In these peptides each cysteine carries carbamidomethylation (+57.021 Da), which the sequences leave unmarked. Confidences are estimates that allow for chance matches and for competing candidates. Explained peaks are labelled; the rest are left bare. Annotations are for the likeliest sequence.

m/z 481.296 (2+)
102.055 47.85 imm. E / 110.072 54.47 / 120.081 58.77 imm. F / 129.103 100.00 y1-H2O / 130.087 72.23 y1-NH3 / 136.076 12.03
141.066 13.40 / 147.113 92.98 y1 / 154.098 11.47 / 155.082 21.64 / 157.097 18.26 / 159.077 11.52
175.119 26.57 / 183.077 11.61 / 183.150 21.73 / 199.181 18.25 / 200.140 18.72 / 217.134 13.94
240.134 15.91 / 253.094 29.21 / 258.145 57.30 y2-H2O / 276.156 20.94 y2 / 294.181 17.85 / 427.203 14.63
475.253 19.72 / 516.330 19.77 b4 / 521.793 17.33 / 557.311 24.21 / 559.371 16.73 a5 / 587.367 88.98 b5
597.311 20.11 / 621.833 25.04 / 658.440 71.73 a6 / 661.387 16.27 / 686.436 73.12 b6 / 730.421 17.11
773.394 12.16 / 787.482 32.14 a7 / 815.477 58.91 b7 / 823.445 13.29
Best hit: RLVFAVEK
Estimated probability: 98%
Modifications: none
Theoretical neutral mass: 960.5757 Da
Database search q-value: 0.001
Measured neutral mass: 960.577 Da
Order not shown by the fragments: R1-F4

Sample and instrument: The sample was prepared from Sus scrofa domesticus. Native AMPA receptor complexes were purified from pig cerebellar synaptosomes with a GluA4-selective nanobody and analysed by label-free semi-quantitative proteomics to define core subunit and auxiliary subunit (TARP) composition. Triplicate purifications compared digitonin solubilisation, solubilisation with LMNG, and digitonin solubilisation after immunodepletion of GluA2. Sample conditions: material: cerebellar synaptosome AMPA receptor complexes; treatment: GluA4 nanobody (Nb74) pull-down. Proteins were digested with trypsin. MS instrument: Q Exactive Plus | fragmentation: HCD.